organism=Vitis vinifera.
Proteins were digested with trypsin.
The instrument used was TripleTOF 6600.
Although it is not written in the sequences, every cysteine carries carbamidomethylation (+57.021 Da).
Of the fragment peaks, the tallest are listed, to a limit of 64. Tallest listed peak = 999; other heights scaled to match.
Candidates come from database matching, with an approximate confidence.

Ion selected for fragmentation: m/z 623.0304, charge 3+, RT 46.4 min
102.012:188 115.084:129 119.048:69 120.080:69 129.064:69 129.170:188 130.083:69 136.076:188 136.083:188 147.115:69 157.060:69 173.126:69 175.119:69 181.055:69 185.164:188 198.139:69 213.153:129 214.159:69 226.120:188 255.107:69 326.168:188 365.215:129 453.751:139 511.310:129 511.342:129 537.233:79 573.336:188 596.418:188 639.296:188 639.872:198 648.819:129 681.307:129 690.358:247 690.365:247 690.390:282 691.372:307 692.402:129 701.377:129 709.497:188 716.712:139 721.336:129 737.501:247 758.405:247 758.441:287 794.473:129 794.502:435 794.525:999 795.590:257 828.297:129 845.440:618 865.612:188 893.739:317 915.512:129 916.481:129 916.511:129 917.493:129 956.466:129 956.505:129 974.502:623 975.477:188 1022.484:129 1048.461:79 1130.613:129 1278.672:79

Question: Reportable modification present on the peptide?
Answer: No, none to report.

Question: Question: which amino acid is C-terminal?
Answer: Arginine [R].

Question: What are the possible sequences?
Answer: RLLAGLLGVESGQDAVIR
Confidence in the match: confident, 99%

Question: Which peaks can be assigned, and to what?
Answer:
y1 175.119
b5 511.342
y5 573.336
y6 701.377
b7 737.501
y7 758.405
b8 794.525
y8 845.440
y9-H2O 956.466
y9 974.502
y11 1130.613